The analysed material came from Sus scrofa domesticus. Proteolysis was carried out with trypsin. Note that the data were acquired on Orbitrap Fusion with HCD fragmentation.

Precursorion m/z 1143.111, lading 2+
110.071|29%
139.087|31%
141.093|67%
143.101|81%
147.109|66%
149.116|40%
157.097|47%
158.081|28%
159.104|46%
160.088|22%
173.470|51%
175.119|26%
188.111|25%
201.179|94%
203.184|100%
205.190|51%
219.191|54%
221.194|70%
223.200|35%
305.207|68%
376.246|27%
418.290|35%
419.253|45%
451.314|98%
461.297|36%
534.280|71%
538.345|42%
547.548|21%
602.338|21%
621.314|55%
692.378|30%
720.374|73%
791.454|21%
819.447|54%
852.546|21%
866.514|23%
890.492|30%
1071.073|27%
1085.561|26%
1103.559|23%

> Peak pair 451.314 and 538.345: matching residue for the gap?
A gap of 87.031 fits serine (S), residue mass 87.032.

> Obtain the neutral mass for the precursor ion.
The calculation (m/z − 1.00728) × 2 returns 2284.207 Da.

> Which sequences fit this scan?
(+304.21)-NDSVVAGGGAIEMELSK(+304.21), probability 0.99

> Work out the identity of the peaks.
- 451.314: y1
- 538.345: y2
- 419.253: b1
- 534.280: b2
- 621.314: b3
- 720.374: b4
- 819.447: b5
- 890.492: b6
- 791.454: a5

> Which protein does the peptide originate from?
T-complex protein 1 subunit eta (CCT7, A0A8D1JBV0), residues 407 to 423; the same sequence is also encoded elsewhere (other genes: 6).

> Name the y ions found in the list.
y1 and y2.

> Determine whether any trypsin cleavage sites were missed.
Zero missed sites.

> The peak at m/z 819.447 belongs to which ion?
The signal at m/z 819.447 corresponds to b5, namely the first 5 residues (NDSVV), charge 1+.